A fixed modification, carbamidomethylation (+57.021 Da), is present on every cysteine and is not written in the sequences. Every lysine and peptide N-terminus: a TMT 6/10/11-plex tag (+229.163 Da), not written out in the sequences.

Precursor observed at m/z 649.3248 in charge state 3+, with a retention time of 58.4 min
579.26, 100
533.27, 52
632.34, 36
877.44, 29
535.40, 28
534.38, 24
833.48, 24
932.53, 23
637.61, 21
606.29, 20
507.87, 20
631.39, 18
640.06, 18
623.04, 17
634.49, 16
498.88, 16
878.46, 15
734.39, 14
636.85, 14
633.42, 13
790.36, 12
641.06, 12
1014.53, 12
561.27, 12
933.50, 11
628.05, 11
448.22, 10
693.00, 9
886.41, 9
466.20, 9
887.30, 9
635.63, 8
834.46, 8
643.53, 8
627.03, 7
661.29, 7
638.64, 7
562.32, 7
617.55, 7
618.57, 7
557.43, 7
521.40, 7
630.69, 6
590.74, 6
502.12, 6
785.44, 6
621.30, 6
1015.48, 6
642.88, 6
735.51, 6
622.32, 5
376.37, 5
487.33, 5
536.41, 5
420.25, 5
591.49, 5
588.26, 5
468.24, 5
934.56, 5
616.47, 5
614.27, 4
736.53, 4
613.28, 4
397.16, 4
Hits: {"MSAGTGVVHSEVNASDR": "very strong, 99%"}
Formula: C76[13C]4H133N24[15N]O29S
Matched intensity: 47%
Cleavages seen: 10 of 16
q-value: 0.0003
Precursor neutral mass: 1944.953 Da
Interpreted peaks: y4 at 448.22, y6 +VN at 661.29, y7 +E at 790.36, y8 +S at 877.44, y9 +H at 1014.53, y9^2 at 507.87, y10^2 +V at 557.43, b6 at 734.39, b7 +V at 833.48, b8 +V at 932.53, b9^2 +H at 535.40, b10^2 +S at 579.26, b12^2 +EV at 693.00, b14^2 +NA at 785.44, b16^2 +SD at 886.41, y9-H2O^2 at 498.88, b11-H2O^2 at 634.49, a2 at 420.25, b6 isotope at 735.51, b7 isotope at 834.46, y8 isotope at 878.46, b8 isotope at 933.50, y9 isotope at 1015.48

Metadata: Sample source (organism): Synechococcus elongatus PCC 7942 = FACHB-805. The sample: strain: PCC 7942; time: dawn; extract: insoluble pellet fraction. Protein cleavage by trypsin. Fragmentation by CID; spectra measured on Orbitrap Fusion Lumos. Fragment masses are of low resolution, good to about 0.5 m/z.